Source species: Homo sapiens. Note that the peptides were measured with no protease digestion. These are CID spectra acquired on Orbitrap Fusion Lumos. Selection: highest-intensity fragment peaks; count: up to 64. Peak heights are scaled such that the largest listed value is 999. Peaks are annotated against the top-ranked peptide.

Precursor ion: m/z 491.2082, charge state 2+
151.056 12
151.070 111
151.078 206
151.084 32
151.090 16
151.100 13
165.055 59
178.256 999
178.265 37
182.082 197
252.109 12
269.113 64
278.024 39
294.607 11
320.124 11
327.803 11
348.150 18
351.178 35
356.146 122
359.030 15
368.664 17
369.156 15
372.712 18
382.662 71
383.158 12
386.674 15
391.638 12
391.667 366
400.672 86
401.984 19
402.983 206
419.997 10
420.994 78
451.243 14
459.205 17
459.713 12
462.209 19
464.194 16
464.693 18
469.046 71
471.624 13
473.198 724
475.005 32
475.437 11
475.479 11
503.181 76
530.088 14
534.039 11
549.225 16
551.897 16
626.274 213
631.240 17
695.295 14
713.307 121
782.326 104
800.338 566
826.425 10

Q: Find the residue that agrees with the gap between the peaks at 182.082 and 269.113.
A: Observed 87.031, residue mass 87.032, matched to serine (S).

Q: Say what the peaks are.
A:
- 182.082: y1
- 269.113: y2
- 356.146: y3
- 503.181: y4
- 631.240: y6
- 252.109: b2
- 351.178: b3
- 626.274: b6
- 713.307: b7
- 800.338: b8
- 400.672: b8++
- 462.209: b5-NH3
- 695.295: b7-H2O
- 348.150: b7-H2O++
- 782.326: b8-H2O
- 391.667: b8-H2O++

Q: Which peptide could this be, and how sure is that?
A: HNVGAM[+15.9949]SSY (prob. 99%)